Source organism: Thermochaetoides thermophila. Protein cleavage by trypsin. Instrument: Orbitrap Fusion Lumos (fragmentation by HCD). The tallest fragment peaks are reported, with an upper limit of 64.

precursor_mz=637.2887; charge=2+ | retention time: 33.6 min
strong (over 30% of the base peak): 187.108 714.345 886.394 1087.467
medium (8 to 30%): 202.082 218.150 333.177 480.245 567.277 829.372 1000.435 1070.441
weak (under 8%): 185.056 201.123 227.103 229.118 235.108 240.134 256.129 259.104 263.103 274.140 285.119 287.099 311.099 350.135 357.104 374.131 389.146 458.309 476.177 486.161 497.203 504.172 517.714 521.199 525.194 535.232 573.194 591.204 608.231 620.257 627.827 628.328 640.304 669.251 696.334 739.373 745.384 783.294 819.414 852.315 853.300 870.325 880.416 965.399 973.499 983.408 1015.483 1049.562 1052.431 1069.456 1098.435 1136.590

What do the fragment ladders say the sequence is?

Precursor: m/z 637.2887; charge: 2+; neutral mass: 1272.563 Da.

The y ions, taken from the C-terminus, build up from water plus a proton (19.018):
y2 218.150: +199.132 = tentatively A + K, order unknown
y3 333.177: +115.027 = D
y4 480.245: +147.068 = F
y5 567.277: +87.032 = S
y6 714.345: +147.068 = F
y7 829.372: +115.027 = D
y8 886.394: +57.022 = G
y9 1000.435: +114.041 = N
y10 1087.467: +87.032 = S
The last y ion falls 186.10 short of MH+, which corresponds to tentatively S + V, order unknown

b ladder from the N-terminus, baseline proton = 1.007:
b2 187.108: +186.101 = tentatively S + V, order unknown
b3 274.140: +87.032 = S

What the steps support is [gap 186.101]SNGDFSFD[gap 199.132]; they leave the rest open.

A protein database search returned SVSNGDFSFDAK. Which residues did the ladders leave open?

Gap 186.101 -> SV (186.100)
Gap 199.132 -> AK (199.132)
Its calculated mass is 1272.562 Da, and the precursor gives 1272.563.

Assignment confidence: 99%
Annotation:
y2+: 218.150
y3+: 333.177
y4+: 480.245
y5+: 567.277
y6+: 714.345
y7+: 829.372
y8+: 886.394
y9+: 1000.435
y10+: 1087.467
b2+: 187.108
b3+: 274.140
y2-NH3+: 201.123
y6-H2O+: 696.334
y9-NH3+: 983.408
y10-H2O+: 1069.456
y10-NH3+: 1070.441
y10-H2O++: 535.232
b3-H2O+: 256.129
internal SN: 202.082
internal FS: 235.108
internal SNG: 259.104
internal DF: 263.103
internal NGD: 287.099
internal DFS: 350.135
internal SNGD: 374.131
internal DFSF: 497.203